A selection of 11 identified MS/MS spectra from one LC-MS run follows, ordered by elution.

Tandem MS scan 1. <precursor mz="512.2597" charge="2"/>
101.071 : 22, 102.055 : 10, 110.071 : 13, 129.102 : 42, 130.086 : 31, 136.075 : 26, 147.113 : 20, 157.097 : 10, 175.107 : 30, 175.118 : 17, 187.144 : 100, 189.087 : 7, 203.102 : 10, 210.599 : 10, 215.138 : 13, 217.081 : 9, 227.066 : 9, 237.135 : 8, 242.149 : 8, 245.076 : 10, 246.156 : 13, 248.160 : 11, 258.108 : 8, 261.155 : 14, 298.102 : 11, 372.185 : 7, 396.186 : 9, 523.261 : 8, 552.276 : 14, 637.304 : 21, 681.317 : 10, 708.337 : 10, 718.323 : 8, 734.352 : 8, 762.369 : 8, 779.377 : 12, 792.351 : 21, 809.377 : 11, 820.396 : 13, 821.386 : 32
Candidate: TIQEYQNK (confidence 0.99)
Marked peaks:
m/z 187.144: a2
m/z 129.102: y1-H2O
m/z 130.086: y1-NH3
m/z 136.075: imm(Y)
m/z 101.071: imm(Q)
m/z 792.351: y6-NH3
m/z 147.113: y1
m/z 261.155: y2
m/z 552.276: y4
m/z 215.138: b2
m/z 809.377: y6
m/z 102.055: imm(E)
m/z 681.317: y5
m/z 396.186: y6-H2O 2+
m/z 242.149: int IQ
m/z 258.108: int QE
m/z 372.185: y3-NH3

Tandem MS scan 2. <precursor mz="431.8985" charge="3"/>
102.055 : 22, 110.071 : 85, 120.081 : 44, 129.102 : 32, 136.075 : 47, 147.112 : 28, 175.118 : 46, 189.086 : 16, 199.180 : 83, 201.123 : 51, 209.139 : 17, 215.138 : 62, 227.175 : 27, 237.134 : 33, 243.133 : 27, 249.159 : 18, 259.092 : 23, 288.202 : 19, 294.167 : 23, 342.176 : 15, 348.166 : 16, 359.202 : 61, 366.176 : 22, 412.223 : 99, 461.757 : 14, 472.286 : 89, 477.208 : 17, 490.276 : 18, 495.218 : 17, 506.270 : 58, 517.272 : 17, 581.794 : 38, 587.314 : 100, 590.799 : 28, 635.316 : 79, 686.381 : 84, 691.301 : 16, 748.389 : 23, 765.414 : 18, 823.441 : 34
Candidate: LEEVHVDIPSR (confidence 0.99)
Marked peaks:
m/z 587.314: y5
m/z 412.223: y7 2+
m/z 472.286: y4
m/z 110.071: imm(H)
m/z 686.381: y6
m/z 215.138: a2
m/z 359.202: y3
m/z 175.118: y1
m/z 581.794: y10-H2O 2+
m/z 823.441: y7
m/z 237.134: int VH
m/z 590.799: y10 2+
m/z 243.133: b2
m/z 259.092: int EE
m/z 102.055: imm(E)
m/z 366.176: int EVH
m/z 495.218: int EEVH
m/z 209.139: int VH-CO
m/z 517.272: y9-H2O 2+
m/z 348.166: int EVH-H2O
m/z 342.176: y3-NH3
m/z 461.757: y8 2+

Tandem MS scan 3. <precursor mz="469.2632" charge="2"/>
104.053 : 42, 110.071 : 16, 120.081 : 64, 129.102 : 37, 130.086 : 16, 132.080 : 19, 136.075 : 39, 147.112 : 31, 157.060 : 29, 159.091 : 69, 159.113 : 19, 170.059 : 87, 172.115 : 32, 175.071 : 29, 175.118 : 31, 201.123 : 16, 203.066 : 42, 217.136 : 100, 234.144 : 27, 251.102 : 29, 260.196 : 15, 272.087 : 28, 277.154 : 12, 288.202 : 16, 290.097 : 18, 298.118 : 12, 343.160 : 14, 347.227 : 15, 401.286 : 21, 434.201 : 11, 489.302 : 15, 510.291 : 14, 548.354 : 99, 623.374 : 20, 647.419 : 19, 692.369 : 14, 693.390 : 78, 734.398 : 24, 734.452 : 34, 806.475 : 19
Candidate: WQLYLSK (confidence 0.99)
Marked peaks:
m/z 159.091: imm(W)
m/z 136.075: imm(Y)
m/z 129.102: y1-H2O
m/z 147.112: y1
m/z 234.144: y2
m/z 734.398: y6-NH3
m/z 623.374: y5
m/z 130.086: y1-NH3
m/z 347.227: y3
m/z 510.291: y4
m/z 298.118: b2-NH3

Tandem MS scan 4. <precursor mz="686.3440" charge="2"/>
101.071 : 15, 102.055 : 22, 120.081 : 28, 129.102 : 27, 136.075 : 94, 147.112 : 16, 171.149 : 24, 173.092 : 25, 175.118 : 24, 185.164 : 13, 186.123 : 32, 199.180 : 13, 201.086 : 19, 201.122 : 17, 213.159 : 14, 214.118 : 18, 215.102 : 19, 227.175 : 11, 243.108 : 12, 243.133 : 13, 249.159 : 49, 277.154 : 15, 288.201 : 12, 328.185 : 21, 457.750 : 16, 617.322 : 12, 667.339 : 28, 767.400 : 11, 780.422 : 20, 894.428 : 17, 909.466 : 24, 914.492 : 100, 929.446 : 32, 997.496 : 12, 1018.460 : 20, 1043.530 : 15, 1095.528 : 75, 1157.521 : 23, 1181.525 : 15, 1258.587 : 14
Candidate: LYGEELSYEIR (confidence 0.99)
Marked peaks:
m/z 136.075: imm(Y)
m/z 1095.528: y9
m/z 249.159: a2
m/z 667.339: y5
m/z 175.118: y1
m/z 909.466: y7
m/z 102.055: imm(E)
m/z 780.422: y6
m/z 277.154: b2
m/z 1258.587: y10
m/z 288.201: y2

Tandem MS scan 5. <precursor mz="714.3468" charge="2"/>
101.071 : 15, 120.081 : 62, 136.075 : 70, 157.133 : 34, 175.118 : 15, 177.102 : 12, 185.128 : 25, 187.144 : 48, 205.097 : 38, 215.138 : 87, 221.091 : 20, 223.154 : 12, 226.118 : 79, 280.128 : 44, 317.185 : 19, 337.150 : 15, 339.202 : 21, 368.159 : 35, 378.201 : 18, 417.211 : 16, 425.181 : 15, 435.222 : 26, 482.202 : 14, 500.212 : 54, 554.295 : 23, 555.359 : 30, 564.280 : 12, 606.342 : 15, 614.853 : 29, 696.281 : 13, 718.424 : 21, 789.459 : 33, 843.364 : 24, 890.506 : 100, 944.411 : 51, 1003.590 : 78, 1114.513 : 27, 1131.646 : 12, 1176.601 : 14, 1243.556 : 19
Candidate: ALEGLTFSESMSR (confidence 0.90)
Marked peaks:
m/z 120.081: imm(F)
m/z 944.411: y8
m/z 157.133: a2
m/z 1114.513: y10
m/z 185.128: b2
m/z 843.364: y7
m/z 1243.556: y11
m/z 175.118: y1

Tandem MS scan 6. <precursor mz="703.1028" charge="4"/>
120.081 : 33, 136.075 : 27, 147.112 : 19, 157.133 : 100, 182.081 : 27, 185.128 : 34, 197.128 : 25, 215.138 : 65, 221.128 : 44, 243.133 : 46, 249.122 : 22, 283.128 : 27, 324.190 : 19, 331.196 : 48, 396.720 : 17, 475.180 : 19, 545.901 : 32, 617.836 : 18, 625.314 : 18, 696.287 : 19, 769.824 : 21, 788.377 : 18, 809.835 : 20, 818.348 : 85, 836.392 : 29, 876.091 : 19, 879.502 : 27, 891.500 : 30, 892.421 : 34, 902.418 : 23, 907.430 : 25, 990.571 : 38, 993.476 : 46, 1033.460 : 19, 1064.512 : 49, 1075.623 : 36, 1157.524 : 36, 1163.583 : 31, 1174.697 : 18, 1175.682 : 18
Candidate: ALGADVRPVPVVPFDDQMNYNHQAR (confidence 0.90)
Marked peaks:
m/z 157.133: a2
m/z 818.348: y13 2+
m/z 1075.623: b11
m/z 185.128: b2
m/z 120.081: imm(F)
m/z 545.901: y13 3+
m/z 136.075: imm(Y)
m/z 879.502: b9
m/z 197.128: int PV
m/z 902.418: y7
m/z 769.824: y12 2+
m/z 809.835: y13-NH3 2+
m/z 696.287: y11 2+
m/z 475.180: int PFDD
m/z 1033.460: y8
m/z 625.314: y5
m/z 788.377: y6
m/z 1174.697: b12

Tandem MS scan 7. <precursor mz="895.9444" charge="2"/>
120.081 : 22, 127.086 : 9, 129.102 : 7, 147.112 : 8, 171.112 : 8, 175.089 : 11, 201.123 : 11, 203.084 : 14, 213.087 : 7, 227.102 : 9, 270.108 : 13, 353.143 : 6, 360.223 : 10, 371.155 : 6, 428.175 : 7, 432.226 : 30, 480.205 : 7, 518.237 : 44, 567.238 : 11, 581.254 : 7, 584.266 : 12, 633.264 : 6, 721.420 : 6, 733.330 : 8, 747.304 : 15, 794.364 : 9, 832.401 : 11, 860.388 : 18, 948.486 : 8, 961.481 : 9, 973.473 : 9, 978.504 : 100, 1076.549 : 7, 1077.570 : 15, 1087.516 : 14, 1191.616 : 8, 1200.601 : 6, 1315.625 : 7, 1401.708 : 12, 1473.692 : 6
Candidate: VAFGTDLNIINDPNC(cam)K (confidence 0.99)
Marked peaks:
m/z 518.237: y4
m/z 120.081: imm(F)
m/z 860.388: y7
m/z 747.304: y6
m/z 1087.516: y9
m/z 973.473: y8
m/z 171.112: b2
m/z 147.112: y1
m/z 1315.625: y11
m/z 129.102: y1-H2O
m/z 633.264: y5
m/z 1473.692: y13
m/z 1200.601: y10
Another precursor seems to contribute: EVGPDTNVPC(cam)FTLNVK (2+, m/z 895.44): y3 360.223, y6 721.420, y8 978.504, y9 1077.570, y10 1191.616

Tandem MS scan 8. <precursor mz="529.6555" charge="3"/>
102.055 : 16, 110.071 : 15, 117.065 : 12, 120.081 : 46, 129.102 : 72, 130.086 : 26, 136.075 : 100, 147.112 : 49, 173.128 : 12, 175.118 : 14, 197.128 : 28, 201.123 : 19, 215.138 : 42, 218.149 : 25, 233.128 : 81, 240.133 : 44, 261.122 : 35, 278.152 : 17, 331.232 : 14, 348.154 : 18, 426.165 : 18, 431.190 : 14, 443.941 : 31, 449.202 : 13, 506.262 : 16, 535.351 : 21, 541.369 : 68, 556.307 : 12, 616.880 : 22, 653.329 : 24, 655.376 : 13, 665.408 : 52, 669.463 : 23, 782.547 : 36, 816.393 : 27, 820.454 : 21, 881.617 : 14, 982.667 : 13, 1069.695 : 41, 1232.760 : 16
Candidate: GSLPYSTVLKPLLAK (confidence 0.99)
Marked peaks:
m/z 136.075: imm(Y)
m/z 233.128: int PY-CO
m/z 129.102: y1-H2O
m/z 541.369: y5
m/z 665.408: y12 2+
m/z 147.112: y1
m/z 240.133: b3-H2O
m/z 1069.695: y10
m/z 782.547: y7
m/z 261.122: int PY
m/z 443.941: y12 3+
m/z 130.086: y1-NH3
m/z 218.149: y2
m/z 669.463: y6
m/z 616.880: y11 2+
m/z 535.351: y10 2+
m/z 201.123: y2-NH3
m/z 348.154: int PYS
m/z 1232.760: y11
m/z 331.232: y3
m/z 881.617: y8
m/z 982.667: y9
m/z 449.202: int PYST
m/z 117.065: a2

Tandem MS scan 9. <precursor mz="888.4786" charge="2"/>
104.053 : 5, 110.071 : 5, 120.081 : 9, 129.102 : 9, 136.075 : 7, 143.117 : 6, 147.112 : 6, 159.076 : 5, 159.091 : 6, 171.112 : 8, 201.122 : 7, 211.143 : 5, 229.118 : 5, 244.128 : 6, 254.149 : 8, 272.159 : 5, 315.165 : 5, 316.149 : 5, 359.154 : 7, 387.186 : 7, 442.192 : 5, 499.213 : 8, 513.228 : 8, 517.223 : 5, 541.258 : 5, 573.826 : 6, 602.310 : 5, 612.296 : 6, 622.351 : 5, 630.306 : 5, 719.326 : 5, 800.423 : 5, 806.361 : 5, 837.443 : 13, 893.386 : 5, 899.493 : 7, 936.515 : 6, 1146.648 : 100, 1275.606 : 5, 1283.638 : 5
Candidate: ASIDSGVPLVTNFQVTK (confidence 0.99)
Marked peaks:
m/z 1146.648: y10
m/z 837.443: y7
m/z 129.102: y1-H2O
m/z 120.081: imm(F)
m/z 513.228: b6-H2O
m/z 254.149: b3-H2O
m/z 359.154: int DSGV
m/z 201.122: int SI
m/z 387.186: b4
m/z 936.515: y8
m/z 147.112: y1
m/z 573.826: y10 2+
m/z 244.128: int SGV
m/z 612.296: b7-H2O
m/z 229.118: int ID
m/z 630.306: b7
m/z 315.165: int VTN
m/z 622.351: y5
m/z 316.149: int SID
m/z 159.076: b2
m/z 211.143: int PL
m/z 272.159: b3
m/z 602.310: a7

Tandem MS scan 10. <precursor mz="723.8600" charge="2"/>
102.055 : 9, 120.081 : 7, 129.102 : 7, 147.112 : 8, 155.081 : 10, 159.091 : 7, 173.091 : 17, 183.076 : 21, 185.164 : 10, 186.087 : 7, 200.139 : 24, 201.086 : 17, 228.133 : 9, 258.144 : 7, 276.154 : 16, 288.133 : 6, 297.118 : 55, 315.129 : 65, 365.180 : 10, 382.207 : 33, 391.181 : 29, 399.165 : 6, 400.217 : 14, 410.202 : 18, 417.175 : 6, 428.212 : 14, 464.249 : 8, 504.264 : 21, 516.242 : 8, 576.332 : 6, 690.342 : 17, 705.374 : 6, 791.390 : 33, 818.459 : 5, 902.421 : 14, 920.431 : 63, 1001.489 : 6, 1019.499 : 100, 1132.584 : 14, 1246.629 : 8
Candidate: EANIVETWIDEK (confidence 0.99)
Marked peaks:
m/z 1019.499: y8
m/z 315.129: b3
m/z 920.431: y7
m/z 297.118: b3-H2O
m/z 791.390: y6
m/z 391.181: y3
m/z 200.139: int NI-CO
m/z 183.076: b2-H2O
m/z 504.264: y4
m/z 410.202: b4-H2O
m/z 690.342: y5
m/z 201.086: b2
m/z 173.091: a2
m/z 276.154: y2
m/z 428.212: b4
m/z 400.217: a4
m/z 902.421: y7-H2O
m/z 1132.584: y9
m/z 228.133: int NI
m/z 102.055: a1
m/z 516.242: int VETW
m/z 1246.629: y10
m/z 147.112: y1
m/z 129.102: y1-H2O
m/z 159.091: imm(W)
m/z 186.087: int AN
m/z 258.144: y2-H2O
m/z 417.175: int ETW
m/z 288.133: int TW
m/z 399.165: int ETW-H2O
m/z 1001.489: y8-H2O

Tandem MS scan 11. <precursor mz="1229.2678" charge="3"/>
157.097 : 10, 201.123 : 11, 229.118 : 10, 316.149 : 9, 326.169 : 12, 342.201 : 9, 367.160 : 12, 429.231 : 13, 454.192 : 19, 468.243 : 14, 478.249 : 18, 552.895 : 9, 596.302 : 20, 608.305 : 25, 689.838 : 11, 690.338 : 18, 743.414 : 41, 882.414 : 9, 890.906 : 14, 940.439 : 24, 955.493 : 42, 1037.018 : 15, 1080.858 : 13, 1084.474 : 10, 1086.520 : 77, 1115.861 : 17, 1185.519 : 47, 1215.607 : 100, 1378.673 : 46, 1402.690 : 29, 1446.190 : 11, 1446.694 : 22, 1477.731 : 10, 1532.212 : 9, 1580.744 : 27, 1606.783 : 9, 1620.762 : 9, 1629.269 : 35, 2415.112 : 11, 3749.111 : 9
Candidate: LDISPPGDSPPYC(cam)LTPELQQVYPYPDGQGRPTK (confidence 0.90)
Marked peaks:
m/z 1215.607: y11
m/z 1378.673: y12
m/z 955.493: y9
m/z 743.414: y7
m/z 1629.269: y29 2+
m/z 1402.690: y24 2+
m/z 1580.744: y28 2+
m/z 608.305: y11 2+
m/z 1446.694: y25 2+ isotope
m/z 596.302: int PELQQ
m/z 454.192: int PPGDS
m/z 690.338: y12 2+ isotope
m/z 478.249: y9 2+
m/z 1037.018: y18 2+
m/z 468.243: int PELQ
m/z 429.231: b4
m/z 367.160: int PPGD
m/z 689.838: y12 2+
m/z 1446.190: y25 2+
m/z 201.123: a2
m/z 229.118: b2
m/z 1477.731: y13
m/z 882.414: b9
m/z 1532.212: y27 2+
m/z 1620.762: y29-NH3 2+
m/z 342.201: b3
m/z 316.149: int DIS

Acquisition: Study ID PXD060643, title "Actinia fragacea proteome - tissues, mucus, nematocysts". The sample material stems from Actinia fragacea. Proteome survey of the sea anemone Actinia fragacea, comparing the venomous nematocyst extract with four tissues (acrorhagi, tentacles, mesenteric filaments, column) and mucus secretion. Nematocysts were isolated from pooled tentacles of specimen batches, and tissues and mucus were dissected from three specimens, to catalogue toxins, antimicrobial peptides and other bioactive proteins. The sample: material: nematocysts; extract: SDT buffer protein extract, trypsin digest. Enzyme: trypsin. Data were collected on Q Exactive HF.